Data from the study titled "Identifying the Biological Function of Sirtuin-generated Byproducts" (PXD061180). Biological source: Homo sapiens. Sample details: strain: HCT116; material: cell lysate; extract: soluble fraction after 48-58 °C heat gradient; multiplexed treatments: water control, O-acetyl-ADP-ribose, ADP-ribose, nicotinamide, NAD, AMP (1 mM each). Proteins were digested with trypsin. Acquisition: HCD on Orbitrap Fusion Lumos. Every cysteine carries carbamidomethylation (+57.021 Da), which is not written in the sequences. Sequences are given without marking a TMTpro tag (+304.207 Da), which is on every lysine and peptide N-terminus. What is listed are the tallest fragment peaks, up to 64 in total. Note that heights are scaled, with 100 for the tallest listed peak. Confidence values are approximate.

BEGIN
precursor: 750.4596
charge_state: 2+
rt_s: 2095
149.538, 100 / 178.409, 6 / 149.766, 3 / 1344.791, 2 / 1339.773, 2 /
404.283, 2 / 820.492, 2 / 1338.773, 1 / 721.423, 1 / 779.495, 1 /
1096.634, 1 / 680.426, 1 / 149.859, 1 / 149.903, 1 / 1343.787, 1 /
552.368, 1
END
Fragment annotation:
m/z 552.37: y2
m/z 680.43: y3
m/z 779.50: y4
m/z 1096.63: y7
m/z 404.28: b1
m/z 721.42: b4
m/z 820.49: b5
First choice: VMSVVQTK, 0.85
Mods: only the fixed ones | Elemental formula: C54[13C]14H120N12[15N]4O18S | Calculated monoisotopic mass: 1498.9038 Da | Backbone bonds with an ion: 4 of 7 | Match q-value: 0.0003 | Organism: Homo sapiens